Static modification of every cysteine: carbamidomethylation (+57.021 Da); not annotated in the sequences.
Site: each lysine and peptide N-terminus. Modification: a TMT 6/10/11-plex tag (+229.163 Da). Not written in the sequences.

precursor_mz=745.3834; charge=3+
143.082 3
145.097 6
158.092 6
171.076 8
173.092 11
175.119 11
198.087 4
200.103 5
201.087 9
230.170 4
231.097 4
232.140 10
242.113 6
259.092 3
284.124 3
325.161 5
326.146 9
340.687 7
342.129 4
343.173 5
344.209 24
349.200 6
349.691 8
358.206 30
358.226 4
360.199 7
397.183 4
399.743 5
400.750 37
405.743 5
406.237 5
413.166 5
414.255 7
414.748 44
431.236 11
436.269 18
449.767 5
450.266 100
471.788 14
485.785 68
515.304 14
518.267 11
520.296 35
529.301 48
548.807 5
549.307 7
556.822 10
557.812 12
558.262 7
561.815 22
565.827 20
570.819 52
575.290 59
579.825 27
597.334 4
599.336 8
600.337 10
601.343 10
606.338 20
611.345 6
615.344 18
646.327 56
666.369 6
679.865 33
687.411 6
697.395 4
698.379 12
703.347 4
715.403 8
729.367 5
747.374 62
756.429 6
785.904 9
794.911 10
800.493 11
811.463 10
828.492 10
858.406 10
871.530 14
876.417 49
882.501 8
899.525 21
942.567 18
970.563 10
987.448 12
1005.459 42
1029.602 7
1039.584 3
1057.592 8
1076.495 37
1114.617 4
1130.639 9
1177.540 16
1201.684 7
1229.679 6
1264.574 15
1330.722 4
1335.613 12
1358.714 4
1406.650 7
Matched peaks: y1 (175.119), y2 (232.140), y3 (360.199), y4 (431.236), y5 (518.267), y6 (575.290), y7 (646.327), y8 (747.374), y9 (876.417), y10 (1005.459), y11 (1076.495), y12 (1177.540), y13 (1264.574), y14 (1335.613), y15 (1406.650), b5 (715.403), b5^2+ (358.206), b6 (828.492), b6^2+ (414.748), b7 (899.525), b7^2+ (450.266), b8 (970.563), b8^2+ (485.785), b9 (1057.592), b9^2+ (529.301), b10^2+ (579.825), b11 (1229.679), b11^2+ (615.344), b12 (1358.714), b12^2+ (679.865), b14^2+ (794.911), y1-17 (158.092), y3-17 (343.173), y6-17 (558.262), y8-18 (729.367), y9-18 (858.406), y10-18 (987.448), b4-17 (611.345), b5-18 (697.395), b5-17 (698.379), b5-18^2+ (349.200), b5-17^2+ (349.691), b6-17 (811.463), b6-18^2+ (405.743), b6-17^2+ (406.237), b7-17 (882.501), b9-18 (1039.584), b9-18^2+ (520.296), b10-18^2+ (570.819), b11-18^2+ (606.338), b14-18^2+ (785.904), a5 (687.411), a6 (800.493), a7 (871.530), a8 (942.567), a9 (1029.602), a11 (1201.684), a12 (1330.722), internal AA (143.082), internal TA-28 (145.097), internal TA (173.092), internal AQ (200.103), internal AE (201.087), internal ET (231.097), internal EE (259.092), tag ion (230.170)
Best candidate: RAGNSLAASTAEETAGSAQGR
Match probability: 99%
Mods: only the fixed ones; Monoisotopic mass: 2233.1250 Da; Intensity explained: 79%; Bond coverage: 16 of 20; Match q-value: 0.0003; Protein: Laminin subunit beta-2 (LAMB2, P55268); Position in protein: 1674-1694; Protein's organism: Homo sapiens; Precursor neutral mass: 2233.128 Da; Residues whose order the peaks leave open: R1-S5

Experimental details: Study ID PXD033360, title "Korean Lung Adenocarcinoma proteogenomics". Sample from Homo sapiens. The sample: material: lung tissue; clinical group: never-smoker lung adenocarcinoma without EGFR or ALK alteration; extract: tryptic peptides, high-pH reversed-phase fraction, global proteome; fraction: 18. Proteins were subjected to digestion with trypsin. Run on Q Exactive, fragmented with HCD.